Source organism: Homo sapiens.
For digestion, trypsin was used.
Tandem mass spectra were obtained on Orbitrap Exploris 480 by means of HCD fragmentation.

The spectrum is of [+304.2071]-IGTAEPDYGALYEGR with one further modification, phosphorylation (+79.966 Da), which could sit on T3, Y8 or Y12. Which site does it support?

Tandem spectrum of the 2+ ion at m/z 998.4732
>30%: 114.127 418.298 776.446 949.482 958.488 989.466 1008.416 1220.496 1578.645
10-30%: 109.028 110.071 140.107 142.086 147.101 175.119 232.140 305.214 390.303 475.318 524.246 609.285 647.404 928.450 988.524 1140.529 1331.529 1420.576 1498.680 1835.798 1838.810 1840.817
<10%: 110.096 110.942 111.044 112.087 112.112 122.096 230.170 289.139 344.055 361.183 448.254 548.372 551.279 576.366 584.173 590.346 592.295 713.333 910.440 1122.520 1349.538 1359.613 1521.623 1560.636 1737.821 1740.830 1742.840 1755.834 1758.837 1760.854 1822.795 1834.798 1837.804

A fit to y4+ at 524.246 and b10+ at 1359.613 is obtained with Y8 and not with Y12. ion(s): b5+ at 776.446, y8+ at 1008.416 and y10+ at 1220.496 | fits: Y8 | does not fit: T3. Site: Y8. Peptide: [+304.2071]-IGTAEPDY[+79.9663]GALYEGR.

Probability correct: 99%
Fragment ions:
m/z 1220.496: y10+
m/z 1008.416: y8+
m/z 776.446: b5+
m/z 418.298: b1+
m/z 1578.645: y14+
m/z 949.482: precursor-H3PO4++
m/z 989.466: precursor-H2O++
m/z 232.140: y2+
m/z 305.214: tag ion
m/z 988.524: b7+
m/z 390.303: a1+
m/z 524.246: y4+
m/z 175.119: y1+
m/z 1420.576: y12+
m/z 475.318: b2+
m/z 647.404: b4+
m/z 1331.529: y11-H2O+
m/z 1560.636: y14-H2O+
m/z 576.366: b3+
m/z 1521.623: y13+
m/z 1349.538: y11+
m/z 361.183: y3+
m/z 1359.613: b10+
m/z 548.372: a3+
m/z 584.173: internal-PDY[+79.9663]GA
m/z 112.087: imm. R-NH3